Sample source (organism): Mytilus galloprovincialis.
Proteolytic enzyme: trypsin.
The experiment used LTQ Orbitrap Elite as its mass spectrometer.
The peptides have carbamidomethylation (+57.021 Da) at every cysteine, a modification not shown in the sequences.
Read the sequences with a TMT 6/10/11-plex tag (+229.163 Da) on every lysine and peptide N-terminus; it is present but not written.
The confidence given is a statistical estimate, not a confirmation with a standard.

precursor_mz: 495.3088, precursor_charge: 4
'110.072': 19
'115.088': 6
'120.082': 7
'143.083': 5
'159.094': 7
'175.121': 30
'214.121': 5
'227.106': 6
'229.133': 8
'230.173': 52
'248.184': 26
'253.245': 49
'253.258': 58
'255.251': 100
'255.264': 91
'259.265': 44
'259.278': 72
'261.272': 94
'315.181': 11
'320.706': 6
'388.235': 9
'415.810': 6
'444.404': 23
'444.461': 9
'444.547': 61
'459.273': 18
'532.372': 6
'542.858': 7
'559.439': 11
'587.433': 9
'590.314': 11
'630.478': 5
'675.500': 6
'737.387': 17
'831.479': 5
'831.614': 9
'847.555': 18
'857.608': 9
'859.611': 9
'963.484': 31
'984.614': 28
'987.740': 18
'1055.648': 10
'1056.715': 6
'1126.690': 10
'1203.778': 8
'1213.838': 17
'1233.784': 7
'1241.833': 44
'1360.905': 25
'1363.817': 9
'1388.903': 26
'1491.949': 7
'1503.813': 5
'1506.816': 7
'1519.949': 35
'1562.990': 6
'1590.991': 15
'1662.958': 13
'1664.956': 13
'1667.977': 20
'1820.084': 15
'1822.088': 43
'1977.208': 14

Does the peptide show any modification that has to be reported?
The answer is no.

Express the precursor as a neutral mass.
Subtract 1.00728 from the m/z and multiply the result by 4: 1977.206 Da.

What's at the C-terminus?
The residue is arginine (R).

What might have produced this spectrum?
1. KAKPEFMAAAAR: 90%

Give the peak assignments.
tag ion (230.173); b(5) (1241.833); b(7) (1519.949); y(9) (963.484); y(1) (175.121); b(6) (1388.903); a(6) (1360.905); a(3) (987.740); y(5) (459.273); y(7) (737.387); a(5) (1213.838); b(8) (1590.991); y(6) (590.314); a(1) (559.439); y(4) (388.235); b(1) (587.433); y(2)-NH3 (229.133); a(7) (1491.949); immonium F (120.082); a(8) (1562.990); int. AAA (214.121); a(2) (630.478)

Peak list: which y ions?
y1, y4, y5, y6, y7 and y9.

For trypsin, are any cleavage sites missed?
1: after K1.